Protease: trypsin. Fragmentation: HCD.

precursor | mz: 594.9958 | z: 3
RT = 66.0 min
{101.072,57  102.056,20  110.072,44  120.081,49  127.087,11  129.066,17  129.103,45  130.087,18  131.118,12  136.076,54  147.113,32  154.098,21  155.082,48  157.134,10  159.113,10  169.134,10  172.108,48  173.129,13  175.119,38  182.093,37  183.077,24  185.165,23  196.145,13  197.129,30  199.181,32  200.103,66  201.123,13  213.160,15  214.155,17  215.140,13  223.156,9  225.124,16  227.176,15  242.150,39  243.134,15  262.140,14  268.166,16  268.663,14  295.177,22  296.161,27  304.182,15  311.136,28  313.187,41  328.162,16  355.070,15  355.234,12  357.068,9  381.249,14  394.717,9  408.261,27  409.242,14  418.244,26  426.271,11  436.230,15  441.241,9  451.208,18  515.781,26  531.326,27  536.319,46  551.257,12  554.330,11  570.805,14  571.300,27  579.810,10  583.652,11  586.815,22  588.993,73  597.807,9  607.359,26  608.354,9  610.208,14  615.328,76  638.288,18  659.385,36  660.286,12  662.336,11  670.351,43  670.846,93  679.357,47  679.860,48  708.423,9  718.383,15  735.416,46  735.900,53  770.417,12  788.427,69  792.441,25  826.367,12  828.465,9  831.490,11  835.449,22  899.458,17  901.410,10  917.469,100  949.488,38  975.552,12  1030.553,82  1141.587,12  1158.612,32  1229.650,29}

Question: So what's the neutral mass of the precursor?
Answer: By the relation M = (m/z − 1.00728) × 3, M is 1781.966 Da.

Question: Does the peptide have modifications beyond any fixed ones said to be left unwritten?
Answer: No modifications to list.

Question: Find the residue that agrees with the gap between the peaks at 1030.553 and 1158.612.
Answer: Measured gap 128.059 versus residue mass 128.059: a match to glutamine (Q).

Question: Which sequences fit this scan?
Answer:
1. QALLQAQLEEQLRDK	99%

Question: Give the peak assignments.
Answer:
ion	m/z
a1	101.072
E immonium	102.056
y1-H2O	129.103
y1-NH3	130.087
y1	147.113
a2	172.108
b2-H2O	182.093
b2-NH3	183.077
LL-CO internal	199.181
b2	200.103
LQ-CO internal	214.155
LE-CO internal	215.140
LE-H2O internal	225.124
LL internal	227.176
LQ internal	242.150
LE internal	243.134
y2	262.140
b3-H2O	295.177
b3-NH3	296.161
b3	313.187
QAQ internal	328.162
LLQ internal	355.234
y6²⁺	394.717
b4-H2O	408.261
b4-NH3	409.242
y3	418.244
b4	426.271
y8²⁺	515.781
y4	531.326
b5-H2O	536.319
b5	554.330
y9-H2O²⁺	570.805
y9-NH3²⁺	571.300
y9²⁺	579.810
precursor-H2O³⁺	588.993
b6-H2O	607.359
y10²⁺	615.328
y5	659.385
y11-H2O²⁺	670.351
y11-NH3²⁺	670.846
y11²⁺	679.357
y11²⁺ isotope	679.860
b7-H2O	735.416
y12²⁺	735.900
y6-H2O	770.417
y6	788.427
y13²⁺	792.441
y7-H2O	899.458
y7	917.469
y8	1030.553
y9-NH3	1141.587
y9	1158.612
y10	1229.650

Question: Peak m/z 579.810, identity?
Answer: What appears at m/z 579.810 is y9²⁺, namely the last 9 residues (QLEEQLRDK), charge 2+.

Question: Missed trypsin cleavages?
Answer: No cut occurred after R13, so the count is 1.

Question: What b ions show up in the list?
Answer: b2, b3, b4 and b5.

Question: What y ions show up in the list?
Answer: y1, y2, y3, y4, y5, y6, y7, y8, y9, y10, y11, y12 and y13.